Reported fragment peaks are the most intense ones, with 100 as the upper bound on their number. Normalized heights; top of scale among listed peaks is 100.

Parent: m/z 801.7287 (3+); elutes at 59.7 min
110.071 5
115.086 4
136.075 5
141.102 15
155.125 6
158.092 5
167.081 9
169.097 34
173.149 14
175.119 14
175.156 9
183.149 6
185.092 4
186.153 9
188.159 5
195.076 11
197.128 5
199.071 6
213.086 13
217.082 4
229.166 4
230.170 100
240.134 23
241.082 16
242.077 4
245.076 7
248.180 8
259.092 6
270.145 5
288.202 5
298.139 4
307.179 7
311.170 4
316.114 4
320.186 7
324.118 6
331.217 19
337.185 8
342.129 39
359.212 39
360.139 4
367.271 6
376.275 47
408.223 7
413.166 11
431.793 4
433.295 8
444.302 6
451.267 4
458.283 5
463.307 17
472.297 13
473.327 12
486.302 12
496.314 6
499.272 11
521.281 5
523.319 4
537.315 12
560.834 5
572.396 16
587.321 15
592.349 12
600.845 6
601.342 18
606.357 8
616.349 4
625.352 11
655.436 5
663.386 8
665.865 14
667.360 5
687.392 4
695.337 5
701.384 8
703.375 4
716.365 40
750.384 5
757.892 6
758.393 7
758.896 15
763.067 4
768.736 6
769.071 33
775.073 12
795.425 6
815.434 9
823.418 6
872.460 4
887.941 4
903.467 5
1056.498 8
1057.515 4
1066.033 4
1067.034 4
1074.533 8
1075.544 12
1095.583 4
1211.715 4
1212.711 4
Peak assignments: 376.275 y1; 367.271 y2++; 431.793 y3++; 496.314 y4++; 560.834 y5++; 625.352 y6++; 359.212 b1; 472.297 b2; 601.342 b3; 716.365 b4; 815.434 b5; 872.460 b6; 616.349 y6-H2O++; 795.425 y10-H3PO4++; 1056.498 b8-H3PO4; 331.217 a1; 444.302 a2; 769.071 prec-H3PO4+++; 230.170 tag ion
Ranking: {"(+229.16)-EIEDVGS(+79.97)DEEEEK(+229.16)K(+229.16)": "99%"}
PTMs: a TMT 6/10/11-plex tag on the N-terminus, phosphorylation on S7, a TMT 6/10/11-plex tag on K13 and a TMT 6/10/11-plex tag on K14 | Molecular formula: C90[13C]12H167N19[15N]3O41P | Theoretical neutral mass: 2402.1710 Da | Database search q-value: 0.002 | Termini: one end was not made by the enzyme

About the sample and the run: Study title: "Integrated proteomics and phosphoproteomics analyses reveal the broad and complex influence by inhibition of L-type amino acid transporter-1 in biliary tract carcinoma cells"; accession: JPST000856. The biological source of the sample is Homo sapiens. Sample details: strain: KKU-055; material: biliary tract cancer cells; extract: IMAC phosphopeptide enrichment. The digesting enzyme was trypsin. Mass spectrometer used: Q Exactive.